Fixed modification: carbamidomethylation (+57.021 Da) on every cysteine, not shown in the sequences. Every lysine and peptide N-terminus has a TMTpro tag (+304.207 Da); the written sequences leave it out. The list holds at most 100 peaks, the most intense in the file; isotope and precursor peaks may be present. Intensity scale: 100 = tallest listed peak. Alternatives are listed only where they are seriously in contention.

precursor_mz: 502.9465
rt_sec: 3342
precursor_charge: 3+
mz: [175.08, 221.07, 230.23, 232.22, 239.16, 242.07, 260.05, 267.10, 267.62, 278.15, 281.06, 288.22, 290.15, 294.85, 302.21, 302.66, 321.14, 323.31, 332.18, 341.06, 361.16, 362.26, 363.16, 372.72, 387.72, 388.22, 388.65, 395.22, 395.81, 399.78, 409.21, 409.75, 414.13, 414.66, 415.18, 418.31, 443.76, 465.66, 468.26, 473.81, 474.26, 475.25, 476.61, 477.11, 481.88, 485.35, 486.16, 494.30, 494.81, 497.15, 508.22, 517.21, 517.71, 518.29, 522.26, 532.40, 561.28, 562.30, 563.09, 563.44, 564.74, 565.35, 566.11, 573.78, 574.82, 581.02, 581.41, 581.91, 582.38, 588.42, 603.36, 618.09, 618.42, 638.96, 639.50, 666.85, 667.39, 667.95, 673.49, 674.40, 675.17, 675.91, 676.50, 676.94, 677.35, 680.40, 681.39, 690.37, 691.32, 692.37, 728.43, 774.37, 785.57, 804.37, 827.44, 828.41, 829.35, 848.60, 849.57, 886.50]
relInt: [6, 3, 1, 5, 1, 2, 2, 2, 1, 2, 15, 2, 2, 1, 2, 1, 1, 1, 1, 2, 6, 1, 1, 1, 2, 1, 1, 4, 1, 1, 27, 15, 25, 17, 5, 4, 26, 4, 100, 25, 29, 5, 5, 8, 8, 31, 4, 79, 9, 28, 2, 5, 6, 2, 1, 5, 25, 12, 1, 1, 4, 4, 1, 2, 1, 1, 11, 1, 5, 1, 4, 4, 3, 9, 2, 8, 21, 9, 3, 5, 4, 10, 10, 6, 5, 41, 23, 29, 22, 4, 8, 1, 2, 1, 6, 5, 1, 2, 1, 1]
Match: LYVHESIADR (firm)
Molecular formula: C61[13C]7H108N16[15N]2O20; Intensity explained: 38%; Source protein: succinate-semialdehyde dehydrogenase (NADP(+)) (KY5_4868, A0A291QED9); Position in protein: 315-324; Taxon: Streptomyces formicae; Observed mass: 1505.818 Da
Annotated peaks: 175.08 = y1 | 281.06 = y5++ | 361.16 = y3 | 362.26 = y3 M+1 | 409.21 = b4++ | 414.13 = y7++ | 418.31 = b1 | 473.81 = b5++ | 474.26 = y4 | 475.25 = y4 M+1 | 497.15 = p-H2O+++ | 517.21 = b6++ | 561.28 = y5 | 562.30 = y5 M+1 | 581.41 = b2 | 666.85 = b9++ | 680.40 = b3 | 681.39 = b3 M+1 | 690.37 = y6 | 827.44 = y7

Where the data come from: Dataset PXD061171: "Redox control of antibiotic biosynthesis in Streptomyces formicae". Organism of origin: Streptomyces formicae. Conditions of this sample: material: whole-cell biomass; medium: SFM agar; time: 5 days growth. enzyme=trypsin. Acquisition: CID on Orbitrap Eclipse. MS2 resolution: low (0.5 m/z tolerance).